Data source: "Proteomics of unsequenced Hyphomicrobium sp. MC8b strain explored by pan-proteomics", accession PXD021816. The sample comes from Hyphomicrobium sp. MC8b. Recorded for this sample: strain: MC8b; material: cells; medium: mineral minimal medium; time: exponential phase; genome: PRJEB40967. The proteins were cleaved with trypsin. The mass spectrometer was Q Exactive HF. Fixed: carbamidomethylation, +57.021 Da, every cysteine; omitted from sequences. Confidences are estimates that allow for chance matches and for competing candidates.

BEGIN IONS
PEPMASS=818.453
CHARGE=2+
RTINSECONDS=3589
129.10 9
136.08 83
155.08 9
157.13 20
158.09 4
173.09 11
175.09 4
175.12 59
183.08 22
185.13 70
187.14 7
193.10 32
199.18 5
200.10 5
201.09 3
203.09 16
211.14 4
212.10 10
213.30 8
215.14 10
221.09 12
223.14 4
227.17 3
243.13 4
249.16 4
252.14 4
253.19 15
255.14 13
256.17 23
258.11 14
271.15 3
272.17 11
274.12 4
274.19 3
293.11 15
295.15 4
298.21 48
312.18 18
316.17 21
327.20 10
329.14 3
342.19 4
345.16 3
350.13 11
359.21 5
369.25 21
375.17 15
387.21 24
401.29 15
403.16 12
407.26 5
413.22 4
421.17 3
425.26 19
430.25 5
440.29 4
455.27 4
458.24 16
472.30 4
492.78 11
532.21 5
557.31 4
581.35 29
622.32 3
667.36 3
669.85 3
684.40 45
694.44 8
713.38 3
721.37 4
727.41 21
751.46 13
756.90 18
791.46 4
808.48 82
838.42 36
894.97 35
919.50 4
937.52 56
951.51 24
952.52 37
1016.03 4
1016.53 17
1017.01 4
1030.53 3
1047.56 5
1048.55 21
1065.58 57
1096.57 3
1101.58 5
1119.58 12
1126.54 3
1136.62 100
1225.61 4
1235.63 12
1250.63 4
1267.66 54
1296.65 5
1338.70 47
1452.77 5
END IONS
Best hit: LAIAMAQEGGIGVIHR (very strong, 99%)
Molecular formula: C71H122N22O20S
Share of listed intensity explained: 55%
Bonds covered: 13 of 15
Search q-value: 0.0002
Protein match: Inosine-5'-monophosphate dehydrogenase (guaB, A0A1I7NJT1)
Fragment assignments:
y1 175.12
y2 312.18
y3 425.26
y5 581.35
y6 694.44
y7 751.46
y8 808.48
y9 937.52
y10 1065.58
y11 1136.62
y12 1267.66
y13 1338.70
y13++ 669.85
b2 185.13
b3 298.21
b4 369.25
y1-NH3 158.09
y2-NH3 295.15
y8-NH3 791.46
y10-H2O 1047.56
y10-NH3 1048.55
y11-NH3 1119.58
y12-NH3 1250.63
a2 157.13
AM-CO internal 175.09
AQ internal 200.10
AM internal 203.09
AIA internal 256.17
QE internal 258.11
AMA internal 274.12
IAM internal 316.17
GIGV internal 327.20
AQE internal 329.14
AIAM internal 387.21